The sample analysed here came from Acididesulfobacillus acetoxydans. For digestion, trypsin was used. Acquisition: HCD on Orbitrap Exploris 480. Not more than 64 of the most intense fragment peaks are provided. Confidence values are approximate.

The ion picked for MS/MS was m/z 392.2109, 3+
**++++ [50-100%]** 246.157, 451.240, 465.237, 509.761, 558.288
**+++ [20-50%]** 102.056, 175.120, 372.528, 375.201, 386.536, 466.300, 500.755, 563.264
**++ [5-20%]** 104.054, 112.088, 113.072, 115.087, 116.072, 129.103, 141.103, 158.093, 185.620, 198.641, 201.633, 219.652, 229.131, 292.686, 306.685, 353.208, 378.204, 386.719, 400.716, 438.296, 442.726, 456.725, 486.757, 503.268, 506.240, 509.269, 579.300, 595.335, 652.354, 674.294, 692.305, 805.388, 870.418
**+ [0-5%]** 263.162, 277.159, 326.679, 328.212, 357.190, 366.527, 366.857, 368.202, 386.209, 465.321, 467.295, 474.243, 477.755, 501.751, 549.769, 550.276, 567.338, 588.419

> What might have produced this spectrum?
RGRIEGMEAR
Est. probability: 0.99

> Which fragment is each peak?
- b8 2+, 465.237
- y2, 246.157
- y9 2+, 509.761
- y5, 563.264
- precursor-NH3 3+, 386.536
- y1, 175.120
- Imm-E, 102.056
- y3, 375.201
- b9 2+, 500.755
- b7 2+, 400.716
- b3 2+, 185.620
- b3-NH3, 353.208
- y6, 692.305
- Imm-M, 104.054
- Imm-R-NH3, 112.088
- y1-NH3, 158.093
- b6-NH3, 652.354
- b5 2+, 306.685
- y4, 506.240
- y6-H2O, 674.294
- b8-NH3 2+, 456.725
- y2-NH3, 229.131
- y7, 805.388
- b5-NH3, 595.335
- y3-H2O, 357.190
- b6-NH3 2+, 326.679
- precursor-H2O 3+, 386.209

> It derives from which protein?
Elongation factor G (fusA, A0A8S0W1Y7), residues 626 to 635.

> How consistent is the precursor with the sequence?
The m/z calculates to 392.2085, so the error is +6.1 ppm.

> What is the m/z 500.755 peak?
m/z 500.755 is labelled b9 2+, which refers to the first 9 residues (RGRIEGMEA), charge 2+.

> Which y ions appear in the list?
y1, y2, y3, y4, y5, y6, y7 and y9.